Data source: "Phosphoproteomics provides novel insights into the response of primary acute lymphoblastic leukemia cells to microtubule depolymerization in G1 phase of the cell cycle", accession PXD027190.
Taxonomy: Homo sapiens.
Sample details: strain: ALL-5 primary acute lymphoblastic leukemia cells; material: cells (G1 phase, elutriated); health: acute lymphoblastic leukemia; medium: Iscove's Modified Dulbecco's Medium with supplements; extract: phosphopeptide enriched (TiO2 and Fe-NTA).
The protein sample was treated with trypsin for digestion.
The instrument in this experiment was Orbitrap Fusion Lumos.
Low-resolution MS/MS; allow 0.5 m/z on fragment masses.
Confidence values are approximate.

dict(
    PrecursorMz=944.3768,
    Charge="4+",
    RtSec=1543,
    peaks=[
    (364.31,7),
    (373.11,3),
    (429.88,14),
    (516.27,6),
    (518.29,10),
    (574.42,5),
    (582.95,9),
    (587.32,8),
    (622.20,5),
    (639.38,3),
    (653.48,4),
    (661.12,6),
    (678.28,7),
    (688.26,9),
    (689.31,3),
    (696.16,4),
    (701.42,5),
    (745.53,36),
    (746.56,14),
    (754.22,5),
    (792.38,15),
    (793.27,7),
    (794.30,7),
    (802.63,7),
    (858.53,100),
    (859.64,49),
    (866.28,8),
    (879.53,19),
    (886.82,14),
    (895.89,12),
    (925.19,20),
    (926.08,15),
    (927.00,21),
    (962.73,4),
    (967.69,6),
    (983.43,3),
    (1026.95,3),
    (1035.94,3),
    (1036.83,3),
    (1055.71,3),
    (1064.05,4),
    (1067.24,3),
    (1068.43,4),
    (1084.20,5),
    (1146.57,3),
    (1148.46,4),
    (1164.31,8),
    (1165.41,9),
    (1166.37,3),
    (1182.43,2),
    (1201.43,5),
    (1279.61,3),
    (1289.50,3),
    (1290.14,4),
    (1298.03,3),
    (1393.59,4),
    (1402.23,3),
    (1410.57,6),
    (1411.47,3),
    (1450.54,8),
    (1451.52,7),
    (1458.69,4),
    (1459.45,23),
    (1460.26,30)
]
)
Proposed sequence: [TMT6plex]-GASAATGIPLES[Phospho]DEDSNDNDNDIENENC[Carbamidomethyl]M[Oxidation]HTN
Estimated probability: 70%
Not ruled out: [TMT6plex]-GASAATGIPLESDEDS[Phospho]NDNDNDIENENC[Carbamidomethyl]M[Oxidation]HTN [30%]
Positional isomers that this scan does not fully resolve.
Source protein: Ubiquitin carboxyl-terminal hydrolase 15 (USP15, Q9Y4E8)
Species: Homo sapiens
Measured neutral mass: 3773.478 Da
Assigned peaks (first sequence):
m/z 518.29: y4
m/z 678.28: y5
m/z 792.38: y6
m/z 1164.31: y9
m/z 582.95: y9 2+
m/z 639.38: y10 2+
m/z 1084.20: y18 2+
m/z 1148.46: y19 2+
m/z 1289.50: y21 2+
m/z 1459.45: y24 2+
m/z 516.27: b4
m/z 587.32: b5
m/z 688.26: b6
m/z 745.53: b7
m/z 858.53: b8
m/z 429.88: b8 2+
m/z 689.31: b6 isotope
m/z 746.56: b7 isotope
m/z 793.27: y6 isotope
m/z 859.64: b8 isotope